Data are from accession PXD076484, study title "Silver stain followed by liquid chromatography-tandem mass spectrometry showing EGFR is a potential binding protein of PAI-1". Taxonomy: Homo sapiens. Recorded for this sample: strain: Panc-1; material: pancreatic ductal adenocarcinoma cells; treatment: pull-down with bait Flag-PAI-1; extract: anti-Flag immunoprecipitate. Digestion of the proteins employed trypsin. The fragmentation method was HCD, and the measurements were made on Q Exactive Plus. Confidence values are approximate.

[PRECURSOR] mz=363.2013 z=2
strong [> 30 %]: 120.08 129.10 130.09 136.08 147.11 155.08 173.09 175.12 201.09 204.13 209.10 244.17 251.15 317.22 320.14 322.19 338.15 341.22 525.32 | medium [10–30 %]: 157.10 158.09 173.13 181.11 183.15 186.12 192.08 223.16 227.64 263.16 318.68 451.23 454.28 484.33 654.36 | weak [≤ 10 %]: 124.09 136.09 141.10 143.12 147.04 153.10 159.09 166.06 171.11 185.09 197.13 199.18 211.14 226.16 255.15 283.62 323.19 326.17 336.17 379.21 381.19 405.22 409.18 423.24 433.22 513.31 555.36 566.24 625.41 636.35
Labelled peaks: 147.11 = y1+ | 204.13 = y2+ | 317.22 = y3+ | 454.28 = y4+ | 227.64 = y4++ | 525.32 = y5+ | 263.16 = y5++ | 654.36 = y6+ | 201.09 = b2+ | 409.18 = b4+ | 129.10 = y1-H2O+ | 130.09 = y1-NH3+ | 186.12 = y2-H2O+ | 636.35 = y6-H2O+ | 318.68 = y6-H2O++ | 173.09 = a2+ | 381.19 = a4+ | 320.14 = internal-EAH-H2O | 322.19 = internal-AHL | 338.15 = internal-EAH | 379.21 = internal-AHLG | 451.23 = internal-EAHL
Candidate: AEAHLGK
Match probability: 0.99
Elemental formula: C31H52N10O10
Calculated mass: 724.3868 Da
Precursor mass error: +1.7 ppm
Explained intensity: 49%
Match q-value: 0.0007
Protein match: Adenosylhomocysteinase (AHCY, P23526)